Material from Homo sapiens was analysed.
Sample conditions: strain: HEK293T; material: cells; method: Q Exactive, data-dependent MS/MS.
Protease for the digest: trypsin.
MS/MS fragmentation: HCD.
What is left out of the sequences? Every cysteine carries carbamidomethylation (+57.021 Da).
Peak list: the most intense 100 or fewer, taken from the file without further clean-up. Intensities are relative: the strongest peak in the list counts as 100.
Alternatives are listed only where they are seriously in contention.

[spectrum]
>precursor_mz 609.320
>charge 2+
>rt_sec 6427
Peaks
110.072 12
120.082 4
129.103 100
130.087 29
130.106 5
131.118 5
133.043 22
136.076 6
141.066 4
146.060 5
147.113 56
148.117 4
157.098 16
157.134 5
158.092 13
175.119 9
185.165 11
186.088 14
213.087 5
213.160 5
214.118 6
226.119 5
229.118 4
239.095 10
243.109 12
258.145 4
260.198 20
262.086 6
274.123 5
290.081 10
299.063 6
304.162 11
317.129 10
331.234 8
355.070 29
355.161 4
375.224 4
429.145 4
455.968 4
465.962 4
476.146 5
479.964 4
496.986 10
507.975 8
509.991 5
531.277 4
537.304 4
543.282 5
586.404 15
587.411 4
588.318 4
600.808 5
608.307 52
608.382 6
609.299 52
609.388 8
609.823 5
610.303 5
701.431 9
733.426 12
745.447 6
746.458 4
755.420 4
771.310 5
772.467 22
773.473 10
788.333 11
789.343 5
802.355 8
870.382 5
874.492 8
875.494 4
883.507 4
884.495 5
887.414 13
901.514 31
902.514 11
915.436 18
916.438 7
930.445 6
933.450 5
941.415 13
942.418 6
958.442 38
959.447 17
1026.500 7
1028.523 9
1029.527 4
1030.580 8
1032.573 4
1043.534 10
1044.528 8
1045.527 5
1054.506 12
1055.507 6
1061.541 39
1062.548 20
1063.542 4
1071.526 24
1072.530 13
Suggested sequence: (+43.01)-ICEADRVAIK (confidence 99%)
Molecular formula: C50H88N16O17S; Monoisotopic mass: 1216.6234 Da; Bonds covered: 9 of 9; From protein: Exportin-2 (CSE1L, P55060); Position in protein: 84-93; Protein's organism: Homo sapiens; Precursor neutral mass: 1216.625 Da; Residues the ladder does not order: none
Peaks accounted for: 147.113 = y1 +K, 260.198 = y2 +I, 331.234 = y3 +A, 586.404 = y5 +RV, 701.431 = y6 +D, 772.467 = y7 +A, 901.514 = y8 +E, 1061.541 = y9 +C, 531.277 = y9^2+, 157.098 = b1 +(+43.01)-I, 317.129 = b2 +C, 788.333 = b6, 887.414 = b7 +V, 958.442 = b8 +A, 1071.526 = b9 +I, 130.087 = y1-17, 883.507 = y8-18, 1043.534 = y9-18, 771.310 = b6-17, 870.382 = b7-17, 941.415 = b8-17, 1054.506 = b9-17, 129.103 = a1, 930.445 = a8, 600.808 = p-17^2+, 262.086 = int. CE-28, 290.081 = int. CE, 476.146 = int. CEAD, 133.043 = immonium C(cam), 130.106 = a1 M+1, 148.117 = y1 M+1, 587.411 = y5 M+1, 773.473 = y7 M+1, 789.343 = b6 M+1, 902.514 = y8 M+1, 942.418 = b8-17 M+1, 959.447 = b8 M+1, 1055.507 = b9-17 M+1, 1062.548 = y9 M+1, 1072.530 = b9 M+1